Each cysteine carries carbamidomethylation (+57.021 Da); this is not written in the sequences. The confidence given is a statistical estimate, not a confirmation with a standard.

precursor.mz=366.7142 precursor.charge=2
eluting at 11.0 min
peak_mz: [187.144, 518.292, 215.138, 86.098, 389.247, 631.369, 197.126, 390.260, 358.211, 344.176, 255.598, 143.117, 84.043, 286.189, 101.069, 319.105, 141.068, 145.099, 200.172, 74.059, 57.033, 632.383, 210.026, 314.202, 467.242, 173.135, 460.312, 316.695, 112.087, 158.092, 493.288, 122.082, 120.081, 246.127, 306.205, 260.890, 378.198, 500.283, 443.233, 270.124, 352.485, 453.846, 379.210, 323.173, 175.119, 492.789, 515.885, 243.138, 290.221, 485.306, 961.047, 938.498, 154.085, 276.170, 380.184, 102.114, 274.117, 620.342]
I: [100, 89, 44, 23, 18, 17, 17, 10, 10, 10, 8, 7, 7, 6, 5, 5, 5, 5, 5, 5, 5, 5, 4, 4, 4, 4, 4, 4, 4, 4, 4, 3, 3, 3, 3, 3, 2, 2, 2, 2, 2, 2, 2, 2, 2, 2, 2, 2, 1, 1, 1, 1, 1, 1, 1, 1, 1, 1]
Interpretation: TLVGSQK [0.55] or something unlisted [0.45]
Neutral mass: 731.414 Da
Fragment matches:
- a1, 74.059
- imm(Q-17), 84.043
- imm(L/I), 86.098
- a2, 187.144
- b2-18, 197.126
- b2, 215.138
- b3, 314.202
- y5-18, 500.283
- y5, 518.292
- y6, 631.369

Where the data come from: Digestion: trypsin. Fragmentation technique: CID.